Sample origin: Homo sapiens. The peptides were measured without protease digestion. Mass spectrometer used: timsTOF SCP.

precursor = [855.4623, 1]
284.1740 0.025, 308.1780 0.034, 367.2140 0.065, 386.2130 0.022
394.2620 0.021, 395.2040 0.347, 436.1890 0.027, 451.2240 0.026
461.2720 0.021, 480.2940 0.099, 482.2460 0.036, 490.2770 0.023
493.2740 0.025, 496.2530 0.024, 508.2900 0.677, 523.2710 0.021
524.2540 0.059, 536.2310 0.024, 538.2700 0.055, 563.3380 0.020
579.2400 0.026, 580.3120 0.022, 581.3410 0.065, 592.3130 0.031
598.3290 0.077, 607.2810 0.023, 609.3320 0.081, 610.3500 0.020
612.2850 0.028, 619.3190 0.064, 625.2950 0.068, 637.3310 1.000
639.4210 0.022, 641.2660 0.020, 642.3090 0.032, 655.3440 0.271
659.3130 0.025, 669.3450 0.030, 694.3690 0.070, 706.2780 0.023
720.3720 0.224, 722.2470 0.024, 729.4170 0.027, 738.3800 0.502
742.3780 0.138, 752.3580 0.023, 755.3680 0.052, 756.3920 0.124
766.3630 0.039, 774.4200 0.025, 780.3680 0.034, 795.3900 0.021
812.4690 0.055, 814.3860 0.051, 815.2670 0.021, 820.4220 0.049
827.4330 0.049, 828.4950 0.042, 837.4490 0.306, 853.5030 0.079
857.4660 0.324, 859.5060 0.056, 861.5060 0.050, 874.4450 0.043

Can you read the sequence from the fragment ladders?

Precursor m/z 855.4623, charge 1+, neutral mass 854.455 Da.

y series, C-terminal end first, starting from the mass of water plus a proton (19.018):
y? 461.2720: +442.2542 = a gap, not read here
y? 598.3290: +137.0570 = H
y? 655.3440: +57.0150 = G
y? 742.3780: +87.0340 = S
From the last y ion to the whole peptide (MH+): 113.08 = L/I

The b ladder begins at 1.007 (a proton) and is read from the N-terminus:
b? 395.2040: +394.1967 = a gap, not read here
b? 508.2900: +113.0860 = L/I
b? 637.3310: +129.0410 = E
b? 738.3800: +101.0490 = T
What remains between the final b ion and the whole peptide (MH+, less water)? 99.07 = V

The matching peptide is LSGHLETV; 854.450 Da is its calculated mass. Telling L from I takes more than these masses.

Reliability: very strong, 99%
Marked peaks: 308.18 GHL internal | 367.21 a4 | 395.20 b4 | 461.27 y4 | 480.29 a5 | 490.28 b5-H2O | 508.29 b5 | 580.31 y5-H2O | 598.33 y5 | 609.33 a6 | 619.32 b6-H2O | 637.33 b6 | 655.34 y6 | 720.37 b7-H2O | 738.38 b7 | 742.38 y7 | 837.45 parent-H2O